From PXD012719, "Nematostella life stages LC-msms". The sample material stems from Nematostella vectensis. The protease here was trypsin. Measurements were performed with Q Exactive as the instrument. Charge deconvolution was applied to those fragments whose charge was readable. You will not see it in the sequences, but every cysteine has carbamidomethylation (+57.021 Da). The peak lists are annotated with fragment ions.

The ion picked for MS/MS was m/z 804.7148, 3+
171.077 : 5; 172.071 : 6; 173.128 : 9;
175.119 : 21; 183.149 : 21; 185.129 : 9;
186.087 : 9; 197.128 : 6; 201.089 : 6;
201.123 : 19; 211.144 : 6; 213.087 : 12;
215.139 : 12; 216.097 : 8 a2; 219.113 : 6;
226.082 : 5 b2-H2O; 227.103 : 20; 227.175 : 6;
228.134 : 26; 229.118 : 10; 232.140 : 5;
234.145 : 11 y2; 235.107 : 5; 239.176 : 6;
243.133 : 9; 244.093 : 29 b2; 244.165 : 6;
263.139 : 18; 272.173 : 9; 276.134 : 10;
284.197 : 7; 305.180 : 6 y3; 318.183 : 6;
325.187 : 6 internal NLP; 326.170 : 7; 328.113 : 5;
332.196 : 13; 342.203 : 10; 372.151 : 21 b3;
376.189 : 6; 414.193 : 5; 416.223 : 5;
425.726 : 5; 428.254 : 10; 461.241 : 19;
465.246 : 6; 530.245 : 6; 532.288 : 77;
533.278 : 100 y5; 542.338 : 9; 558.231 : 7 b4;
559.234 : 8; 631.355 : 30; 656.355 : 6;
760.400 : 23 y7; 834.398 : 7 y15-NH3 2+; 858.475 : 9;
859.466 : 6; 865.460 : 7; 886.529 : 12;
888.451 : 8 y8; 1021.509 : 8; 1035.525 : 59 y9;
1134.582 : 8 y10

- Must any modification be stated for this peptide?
  No, there is none to report.

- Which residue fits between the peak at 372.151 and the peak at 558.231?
  It works out to 186.080, which fits tryptophan (W) (residue mass 186.079).

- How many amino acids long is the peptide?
  21 residues in total.

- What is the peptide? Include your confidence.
  NEQWGLDSFNSVFQNLPMASK, 99%

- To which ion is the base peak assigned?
  It is y5 at m/z 533.278: the last 5 residues (PMASK), charge 1+.

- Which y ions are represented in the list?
  y2, y3, y5, y7, y8, y9 and y10.